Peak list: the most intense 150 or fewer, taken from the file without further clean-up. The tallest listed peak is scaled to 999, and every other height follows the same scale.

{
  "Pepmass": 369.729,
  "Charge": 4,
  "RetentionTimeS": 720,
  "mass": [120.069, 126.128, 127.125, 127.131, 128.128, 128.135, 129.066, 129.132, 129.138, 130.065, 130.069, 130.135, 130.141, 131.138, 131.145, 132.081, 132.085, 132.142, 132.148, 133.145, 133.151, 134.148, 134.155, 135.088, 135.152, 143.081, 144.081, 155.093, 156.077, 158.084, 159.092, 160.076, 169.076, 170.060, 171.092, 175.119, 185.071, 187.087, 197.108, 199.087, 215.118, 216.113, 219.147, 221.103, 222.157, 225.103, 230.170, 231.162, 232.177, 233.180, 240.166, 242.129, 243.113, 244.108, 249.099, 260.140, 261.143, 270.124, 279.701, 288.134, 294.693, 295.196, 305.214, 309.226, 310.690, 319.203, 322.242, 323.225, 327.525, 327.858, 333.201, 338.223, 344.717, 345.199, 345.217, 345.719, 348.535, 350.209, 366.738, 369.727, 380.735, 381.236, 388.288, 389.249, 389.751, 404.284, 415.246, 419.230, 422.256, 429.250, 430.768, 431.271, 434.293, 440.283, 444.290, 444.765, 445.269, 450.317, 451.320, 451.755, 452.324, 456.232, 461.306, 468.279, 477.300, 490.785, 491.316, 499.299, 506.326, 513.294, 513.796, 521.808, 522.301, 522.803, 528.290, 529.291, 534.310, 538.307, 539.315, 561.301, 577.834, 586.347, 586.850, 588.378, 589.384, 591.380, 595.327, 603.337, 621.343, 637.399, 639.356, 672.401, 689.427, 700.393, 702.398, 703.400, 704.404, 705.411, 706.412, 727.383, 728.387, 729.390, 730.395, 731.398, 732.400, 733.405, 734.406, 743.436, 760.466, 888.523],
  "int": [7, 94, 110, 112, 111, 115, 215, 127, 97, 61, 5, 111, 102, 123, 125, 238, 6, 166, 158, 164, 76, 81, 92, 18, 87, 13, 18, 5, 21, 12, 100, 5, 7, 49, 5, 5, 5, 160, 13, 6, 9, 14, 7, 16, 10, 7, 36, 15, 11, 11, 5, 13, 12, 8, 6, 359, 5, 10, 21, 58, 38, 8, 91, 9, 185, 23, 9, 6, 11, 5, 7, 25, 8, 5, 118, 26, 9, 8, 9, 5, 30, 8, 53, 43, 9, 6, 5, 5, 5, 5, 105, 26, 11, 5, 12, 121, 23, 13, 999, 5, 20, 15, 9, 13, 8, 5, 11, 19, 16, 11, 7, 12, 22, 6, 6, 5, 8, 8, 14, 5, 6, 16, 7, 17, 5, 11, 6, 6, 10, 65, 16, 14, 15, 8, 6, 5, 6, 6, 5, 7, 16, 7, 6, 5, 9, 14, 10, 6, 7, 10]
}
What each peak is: reporter at 126.13, reporter at 127.13, reporter at 127.13, reporter at 128.13, reporter at 128.14, reporter at 129.13, reporter at 129.14, reporter at 130.14, reporter at 130.14, reporter at 131.14, reporter at 131.15, reporter at 132.14, reporter at 132.15, reporter at 133.15, reporter at 133.15, reporter at 134.15, reporter at 134.16, reporter at 135.15, b1++ at 231.16, y2++ at 294.69, y2++ isotope at 295.20, cleaved tag at 305.21, b3++ at 345.22, b3++ isotope at 345.72, y3-NH3++ at 350.21, precursor++++ at 369.73, b4++ at 380.74, b4++ isotope at 381.24, y1-NH3 at 434.29, b5++ at 444.77, b5++ isotope at 445.27, y1 at 451.32, y5++ at 451.76, y1 isotope at 452.32, b6++ at 513.29, b6++ isotope at 513.80, y2 at 588.38, y2 isotope at 589.38, b3-NH3 at 672.40, b3 at 689.43, b4-NH3 at 743.44, b4 at 760.47, b5 at 888.52
Top candidate: (tmtpro)-RIDAQHK(tmtpro) (prob. 0.98)
Chemical formula: C52[13C]14H112N16[15N]4O17 | Calculated monoisotopic mass: 1474.8865 Da | Share of listed intensity explained: 58% | Bond coverage: 6 of 6 | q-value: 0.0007 | From protein: Propionyl-CoA carboxylase beta chain, mitochondrial (Pccb, Q99MN9) | Measured neutral mass: 1474.887 Da | Residues the ladder does not order: none

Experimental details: Sampled organism(s): Mus musculus. The sample: extract: streptavidin-enriched biotinylated proteins; fraction: fraction 7. The protease here was trypsin. Fragmentation: HCD.